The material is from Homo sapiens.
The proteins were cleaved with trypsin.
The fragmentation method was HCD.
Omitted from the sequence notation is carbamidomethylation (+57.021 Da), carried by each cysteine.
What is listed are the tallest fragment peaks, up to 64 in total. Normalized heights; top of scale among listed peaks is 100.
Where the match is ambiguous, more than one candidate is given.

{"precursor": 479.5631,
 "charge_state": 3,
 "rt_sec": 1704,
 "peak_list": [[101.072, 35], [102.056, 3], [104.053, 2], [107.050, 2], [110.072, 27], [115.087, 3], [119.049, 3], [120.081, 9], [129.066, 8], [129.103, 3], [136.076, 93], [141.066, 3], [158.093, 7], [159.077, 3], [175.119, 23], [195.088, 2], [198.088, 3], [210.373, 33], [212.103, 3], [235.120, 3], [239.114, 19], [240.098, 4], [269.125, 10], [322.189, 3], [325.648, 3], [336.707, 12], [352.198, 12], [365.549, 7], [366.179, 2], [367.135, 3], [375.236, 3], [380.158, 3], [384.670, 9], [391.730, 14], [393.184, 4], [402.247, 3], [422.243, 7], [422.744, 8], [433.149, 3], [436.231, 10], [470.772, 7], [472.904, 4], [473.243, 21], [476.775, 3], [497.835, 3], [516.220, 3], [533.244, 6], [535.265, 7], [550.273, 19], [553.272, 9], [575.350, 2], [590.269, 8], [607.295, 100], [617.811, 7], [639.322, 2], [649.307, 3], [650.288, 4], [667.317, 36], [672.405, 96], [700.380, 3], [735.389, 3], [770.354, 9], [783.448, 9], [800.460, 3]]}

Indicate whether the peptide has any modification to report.
None to report.

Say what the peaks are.
175.119: y1
322.189: y2
436.231: y3
550.273: y4
607.295: y5
770.354: y6
239.114: b2
352.198: b3
553.272: b5
667.317: b6
158.093: y1-NH3
533.244: y4-NH3
590.269: y5-NH3
535.265: b5-H2O
649.307: b6-H2O
650.288: b6-NH3
325.648: b6-NH3^2+
639.322: a6
110.072: imm. H
120.081: imm. F
136.076: imm. Y

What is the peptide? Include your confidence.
{"THISNNYGNNFR": "very high, 99%"}

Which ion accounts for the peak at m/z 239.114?
It is b2 at m/z 239.114: the first 2 residues (TH), charge 1+.